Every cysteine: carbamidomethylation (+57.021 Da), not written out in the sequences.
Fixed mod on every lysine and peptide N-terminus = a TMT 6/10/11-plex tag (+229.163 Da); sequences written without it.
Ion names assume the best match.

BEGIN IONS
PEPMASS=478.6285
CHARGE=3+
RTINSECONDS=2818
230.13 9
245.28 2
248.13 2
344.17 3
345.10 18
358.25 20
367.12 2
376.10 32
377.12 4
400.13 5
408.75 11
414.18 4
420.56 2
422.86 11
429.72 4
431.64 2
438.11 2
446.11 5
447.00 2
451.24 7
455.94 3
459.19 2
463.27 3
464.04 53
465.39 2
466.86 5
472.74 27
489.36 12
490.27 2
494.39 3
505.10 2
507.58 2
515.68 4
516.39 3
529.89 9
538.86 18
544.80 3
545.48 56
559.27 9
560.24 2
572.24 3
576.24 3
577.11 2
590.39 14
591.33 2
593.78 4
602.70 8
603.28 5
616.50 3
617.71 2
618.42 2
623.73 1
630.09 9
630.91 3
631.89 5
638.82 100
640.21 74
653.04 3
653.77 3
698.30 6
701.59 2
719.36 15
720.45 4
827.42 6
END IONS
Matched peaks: 345.10 -> b1, 358.25 -> b4^2+ or y1-H2O, 376.10 -> y1, 377.12 -> y1 isotope, 422.86 -> b5^2+, 446.11 -> b2, 447.00 -> b2 isotope, 472.74 -> precursor-H2O^3+, 489.36 -> y2, 490.27 -> y2 isotope, 529.89 -> b7^2+, 545.48 -> y7^2+, 559.27 -> b3, 560.24 -> b3 isotope, 590.39 -> y3, 591.33 -> y3 isotope, 719.36 -> y4, 720.45 -> y4 isotope, 827.42 -> b5-NH3
Call: DTLRETIK (almost certain)
Molecular formula: C57[13C]8H114N14[15N]2O19 | Monoisotopic mass: 1432.8655 Da | Precursor mass error: -1.3 ppm | Matched intensity: 39% | Cleavages seen: 7 of 7 | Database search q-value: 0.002 | Observed mass: 1432.864 Da | Stretches of unproven order: none

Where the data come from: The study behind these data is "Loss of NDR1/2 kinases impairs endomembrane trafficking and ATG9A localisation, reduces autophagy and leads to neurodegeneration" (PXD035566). Organism: Mus musculus. Digestion was done with trypsin. Instrument: Orbitrap Eclipse; fragmentation: CID. The fragment scans are low resolution (about ±0.5 m/z).